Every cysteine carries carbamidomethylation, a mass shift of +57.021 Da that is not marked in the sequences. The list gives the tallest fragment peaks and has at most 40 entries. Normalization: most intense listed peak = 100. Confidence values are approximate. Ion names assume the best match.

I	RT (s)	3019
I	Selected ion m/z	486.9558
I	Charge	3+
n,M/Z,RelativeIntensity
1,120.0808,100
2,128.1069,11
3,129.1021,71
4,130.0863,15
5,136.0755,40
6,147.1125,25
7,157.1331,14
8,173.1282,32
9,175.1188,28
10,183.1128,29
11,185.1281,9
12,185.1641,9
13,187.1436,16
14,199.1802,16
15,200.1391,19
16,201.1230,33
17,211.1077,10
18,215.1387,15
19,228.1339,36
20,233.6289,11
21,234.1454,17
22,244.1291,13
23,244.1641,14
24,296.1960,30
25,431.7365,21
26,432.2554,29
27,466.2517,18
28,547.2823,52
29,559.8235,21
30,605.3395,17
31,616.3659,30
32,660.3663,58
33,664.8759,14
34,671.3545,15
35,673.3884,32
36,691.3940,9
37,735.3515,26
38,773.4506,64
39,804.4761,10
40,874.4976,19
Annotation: 129.1021 is y1-H2O+ | 130.0863 is y1-NH3+ | 147.1125 is y1+ | 200.1391 is a2+ | 211.1077 is b2-NH3+ | 228.1339 is b2+ | 234.1454 is y2+ | 559.8235 is y10++ | 616.3659 is y11++ | 664.8759 is y12-NH3++ | 673.3884 is y12++ | 691.3940 is y6+ | 804.4761 is y7+
Likeliest peptide: LNLADKLKDTISK
Estimated probability: 99%
Other contenders: none
PTMs: none
Molecular formula: C64H115N17O21
Calculated monoisotopic mass: 1457.8453 Da
Explained intensity: 29%
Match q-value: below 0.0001
Protein match: Signal transducer and activator of transcription (100121885, A0A7M7QWY5)
Organism: Nasonia vitripennis
Residues whose order the peaks leave open: A4-K6, K8-I11

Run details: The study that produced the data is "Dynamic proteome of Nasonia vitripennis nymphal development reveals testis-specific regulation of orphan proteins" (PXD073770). Sample: Nasonia vitripennis. Protease used: trypsin. For these measurements the instrument was Q Exactive HF.